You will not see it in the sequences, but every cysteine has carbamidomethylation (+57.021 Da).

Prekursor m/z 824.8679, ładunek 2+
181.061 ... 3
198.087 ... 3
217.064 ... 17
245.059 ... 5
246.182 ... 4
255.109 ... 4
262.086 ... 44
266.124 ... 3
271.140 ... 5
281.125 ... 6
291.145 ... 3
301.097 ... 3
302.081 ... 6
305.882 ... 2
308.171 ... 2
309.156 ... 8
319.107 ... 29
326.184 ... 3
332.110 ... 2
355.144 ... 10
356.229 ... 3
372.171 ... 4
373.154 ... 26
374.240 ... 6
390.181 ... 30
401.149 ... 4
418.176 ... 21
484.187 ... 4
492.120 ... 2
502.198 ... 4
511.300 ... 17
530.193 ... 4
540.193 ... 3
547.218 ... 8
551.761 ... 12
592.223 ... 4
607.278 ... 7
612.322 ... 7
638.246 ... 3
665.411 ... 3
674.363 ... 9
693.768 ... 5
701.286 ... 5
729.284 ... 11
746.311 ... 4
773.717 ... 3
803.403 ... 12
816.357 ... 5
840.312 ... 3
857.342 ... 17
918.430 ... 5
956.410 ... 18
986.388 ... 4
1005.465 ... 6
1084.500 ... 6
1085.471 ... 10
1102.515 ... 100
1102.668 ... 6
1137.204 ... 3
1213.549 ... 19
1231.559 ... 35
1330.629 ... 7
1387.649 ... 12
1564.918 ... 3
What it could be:
1. M(+15.99)NGVEPSDEYHQVK (almost certain)
Theoretical neutral mass: 1647.7199 Da
Precursor error: +0.8 ppm
Explained intensity: 72%
Bonds covered: 11 of 13
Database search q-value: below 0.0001
Neutral mass: 1647.721 Da
Fragment annotation:
181.061 ... 3 "n/a"
198.087 ... 3 "b2-CH4SO"
217.064 ... 17 "n/a"
245.059 ... 5 "b2-NH3"
246.182 ... 4 "y2"
255.109 ... 4 "b3-CH4SO"
262.086 ... 44 "b2"
266.124 ... 3 "internal HQ"
271.140 ... 5 "internal NGV"
281.125 ... 6 "n/a"
291.145 ... 3 "n/a"
301.097 ... 3 "b3-H2O"
302.081 ... 6 "b3-NH3"
305.882 ... 2 "n/a"
308.171 ... 2 "n/a"
309.156 ... 8 "n/a"
319.107 ... 29 "b3"
326.184 ... 3 "n/a"
332.110 ... 2 "internal SDE"
355.144 ... 10 "n/a"
356.229 ... 3 "y3-H2O"
372.171 ... 4 "n/a"
373.154 ... 26 "n/a"
374.240 ... 6 "y3"
390.181 ... 30 "a4"
401.149 ... 4 "b4-NH3"
418.176 ... 21 "b4"
484.187 ... 4 "n/a"
492.120 ... 2 "n/a"
502.198 ... 4 "n/a"
511.300 ... 17 "y4"
530.193 ... 4 "b5-NH3"
540.193 ... 3 "n/a"
547.218 ... 8 "b5"
551.761 ... 12 "y9^2"
592.223 ... 4 "internal PSDEY"
607.278 ... 7 "y10-H2O^2"
612.322 ... 7 "n/a"
638.246 ... 3 "b11^2"
665.411 ... 3 "n/a"
674.363 ... 9 "y5"
693.768 ... 5 "b12-NH3^2"
701.286 ... 5 "n/a"
729.284 ... 11 "internal PSDEYH"
746.311 ... 4 "n/a"
773.717 ... 3 "n/a"
803.403 ... 12 "y6"
816.357 ... 5 "precursor-NH3^2"
840.312 ... 3 "n/a"
857.342 ... 17 "n/a"
918.430 ... 5 "y7"
956.410 ... 18 "n/a"
986.388 ... 4 "n/a"
1005.465 ... 6 "y8"
1084.500 ... 6 "y9-H2O"
1085.471 ... 10 "n/a"
1102.515 ... 100 "y9"
1102.668 ... 6 "n/a"
1137.204 ... 3 "n/a"
1213.549 ... 19 "y10-H2O"
1231.559 ... 35 "y10"
1330.629 ... 7 "y11"
1387.649 ... 12 "y12"
1564.918 ... 3 "n/a"

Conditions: In terms of species, the sample is from Entamoeba histolytica HM-1:IMSS. Cleavage enzyme: trypsin. The instrument in this experiment was Orbitrap Fusion Lumos.